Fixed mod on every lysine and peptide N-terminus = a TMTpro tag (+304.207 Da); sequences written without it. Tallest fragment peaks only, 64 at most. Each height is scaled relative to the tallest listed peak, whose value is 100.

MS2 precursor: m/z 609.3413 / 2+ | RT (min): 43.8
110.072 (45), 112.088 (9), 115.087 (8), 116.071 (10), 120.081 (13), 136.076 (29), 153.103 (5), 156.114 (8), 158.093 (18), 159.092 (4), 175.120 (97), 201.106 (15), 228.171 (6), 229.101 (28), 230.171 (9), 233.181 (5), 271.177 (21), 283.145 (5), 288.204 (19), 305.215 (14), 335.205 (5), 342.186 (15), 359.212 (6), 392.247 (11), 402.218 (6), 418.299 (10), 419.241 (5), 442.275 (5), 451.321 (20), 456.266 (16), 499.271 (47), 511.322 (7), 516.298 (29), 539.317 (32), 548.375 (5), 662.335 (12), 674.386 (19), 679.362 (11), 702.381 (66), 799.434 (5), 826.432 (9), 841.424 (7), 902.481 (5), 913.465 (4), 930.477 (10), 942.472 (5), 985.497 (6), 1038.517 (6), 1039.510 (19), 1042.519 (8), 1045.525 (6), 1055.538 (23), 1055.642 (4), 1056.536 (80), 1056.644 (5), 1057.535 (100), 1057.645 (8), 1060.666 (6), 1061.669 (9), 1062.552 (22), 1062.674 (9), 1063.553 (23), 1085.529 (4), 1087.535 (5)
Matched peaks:
- 175.12: y1
- 288.20: y2
- 419.24: y3
- 516.30: y4
- 679.36: y5
- 826.43: y6
- 392.25: b1
- 539.32: b2
- 702.38: b3
- 799.43: b4
- 930.48: b5
- 158.09: y1-NH3
- 271.18: y2-NH3
- 402.22: y3-NH3
- 499.27: y4-NH3
- 662.34: y5-NH3
- 511.32: a2
- 674.39: a3
- 902.48: a5
- 201.11: internal-PM-CO
- 229.10: internal-PM
- 342.19: internal-PML
- 112.09: R-NH3 immonium
- 120.08: F immonium
- 136.08: Y immonium
- 305.22: intact tag
Leading candidate: SFYPMLR (prob. 0.99)
Calculated monoisotopic mass: 1216.6599 Da
Matched intensity: 51%
Bond coverage: 6 of 6
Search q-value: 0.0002
Source protein: Nesprin-2 (Syne2, Q6ZWQ0)
Organism: Mus musculus
Precursor neutral mass: 1216.668 Da
Order taken from the database: none

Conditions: The sample was obtained from Mus musculus. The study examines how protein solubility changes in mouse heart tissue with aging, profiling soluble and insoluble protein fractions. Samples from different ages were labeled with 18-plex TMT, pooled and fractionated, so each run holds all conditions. Experimental condition: material: heart tissue; fraction: 31. The peptides result from digestion with trypsin. Instrument used: Q Exactive HF. Fragmentation used: HCD.